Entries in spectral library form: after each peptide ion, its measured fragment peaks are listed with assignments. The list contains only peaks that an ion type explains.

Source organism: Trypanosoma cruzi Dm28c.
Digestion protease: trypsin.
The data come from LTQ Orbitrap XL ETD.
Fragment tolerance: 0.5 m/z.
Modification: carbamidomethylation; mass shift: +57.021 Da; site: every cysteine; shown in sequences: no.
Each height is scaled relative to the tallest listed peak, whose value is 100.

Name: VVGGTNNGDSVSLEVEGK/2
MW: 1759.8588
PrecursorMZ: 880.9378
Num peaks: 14
333.26 29 y3
432.32 19 y4
561.46 22 y5
617.42 14 y12++
642.31 20 b7
674.53 37 y6 or y13++
761.49 97 y7
762.42 32 y7 M+1
782.04 100 y16++
947.60 58 y9
1119.64 90 y11
1120.65 16 y11 M+1
1233.78 16 y12
1330.73 26 y13-NH3
Match confidence: 99%